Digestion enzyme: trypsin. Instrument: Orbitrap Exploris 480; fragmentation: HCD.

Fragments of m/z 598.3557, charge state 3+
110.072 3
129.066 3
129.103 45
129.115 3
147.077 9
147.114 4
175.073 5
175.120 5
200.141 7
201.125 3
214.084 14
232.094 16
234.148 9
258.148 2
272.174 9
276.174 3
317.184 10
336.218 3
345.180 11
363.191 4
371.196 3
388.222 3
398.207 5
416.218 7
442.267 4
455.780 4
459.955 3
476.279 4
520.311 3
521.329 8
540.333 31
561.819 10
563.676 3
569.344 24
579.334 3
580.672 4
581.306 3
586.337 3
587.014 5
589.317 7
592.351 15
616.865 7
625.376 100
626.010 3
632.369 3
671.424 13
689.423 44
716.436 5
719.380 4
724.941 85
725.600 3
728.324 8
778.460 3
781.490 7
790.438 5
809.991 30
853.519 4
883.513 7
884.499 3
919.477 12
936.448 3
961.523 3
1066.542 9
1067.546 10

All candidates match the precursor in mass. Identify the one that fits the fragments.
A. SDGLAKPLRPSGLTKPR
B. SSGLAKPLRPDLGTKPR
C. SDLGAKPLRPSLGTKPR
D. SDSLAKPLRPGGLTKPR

B, peptide SSGLAKPLRPDLGTKPR. b and y ion matches: 6 for A, 18 for B, 6 for C and 6 for D.

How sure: near certain
Marked peaks:
625.38,y(11)++
724.94,y(13)++
689.42,y(12)++
540.33,y(5)-H2O
809.99,y(15)++
569.34,y(16)+++
232.09,b(3)
592.35,parent-H2O+++
214.08,b(3)-H2O
671.42,y(6)
345.18,b(4)
317.18,a(4)
561.82,b(11)++
147.08,a(2)
272.17,y(2)
521.33,y(14)+++
781.49,y(14)++
200.14,int. AK
416.22,b(5)
883.51,y(8)
616.87,y(11)-NH3++
175.07,b(2)
716.44,y(13)-NH3++
398.21,b(5)-H2O
175.12,y(1)
853.52,y(16)++
455.78,b(9)++
336.22,y(6)++
129.12,immonium R
388.22,a(5)
520.31,y(9)++
258.15,int. SGL